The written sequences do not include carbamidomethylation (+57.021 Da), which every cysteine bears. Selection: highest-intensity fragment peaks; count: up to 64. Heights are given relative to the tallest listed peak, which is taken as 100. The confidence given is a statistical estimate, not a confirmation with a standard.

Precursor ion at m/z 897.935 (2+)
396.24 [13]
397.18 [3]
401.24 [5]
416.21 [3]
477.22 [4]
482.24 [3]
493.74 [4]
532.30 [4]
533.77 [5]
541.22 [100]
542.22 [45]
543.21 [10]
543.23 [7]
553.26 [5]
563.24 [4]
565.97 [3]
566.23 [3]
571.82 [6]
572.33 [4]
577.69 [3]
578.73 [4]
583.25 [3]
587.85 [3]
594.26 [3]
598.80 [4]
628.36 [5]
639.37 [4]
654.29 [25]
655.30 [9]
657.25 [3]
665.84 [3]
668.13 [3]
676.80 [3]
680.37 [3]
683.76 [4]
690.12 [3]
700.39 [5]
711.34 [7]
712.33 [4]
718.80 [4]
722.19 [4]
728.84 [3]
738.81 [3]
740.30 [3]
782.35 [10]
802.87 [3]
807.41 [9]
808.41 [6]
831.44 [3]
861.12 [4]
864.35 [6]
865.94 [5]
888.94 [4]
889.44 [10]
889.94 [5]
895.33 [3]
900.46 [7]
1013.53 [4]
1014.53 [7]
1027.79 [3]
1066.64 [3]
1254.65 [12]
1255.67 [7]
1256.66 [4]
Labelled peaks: 532.30 [b4] | 541.22 [y4] | 542.22 [y4 13C] | 654.29 [y5] | 655.30 [y5 13C] | 700.39 [b6] | 782.35 [y6] | 807.41 [b14²⁺] | 900.46 [b8] | 1013.53 [b9] | 1254.65 [b11] | 1255.67 [b11 13C]
Putative IDs:
#1 FLRDPAEALQLPM(ox)DY (0.99)
Mods: oxidation on M13
Theoretical neutral mass: 1793.8658 Da
Intensity explained: 51%
Backbone bonds with an ion: 7 of 14
Taxon: Homo sapiens
Measured neutral mass: 1793.855 Da
Residues whose order the peaks leave open: F1-D4, P5-A6, E7-A8, P12-D14

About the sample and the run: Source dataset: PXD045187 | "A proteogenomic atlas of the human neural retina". Organism(s): Homo sapiens. Recorded for this sample: material: neural retina; clinical group: healthy (no visual impairment). Proteins were digested with chymotrypsin. Acquisition was done on timsTOF Pro 2. Fragment masses are of low resolution, good to about 0.5 m/z.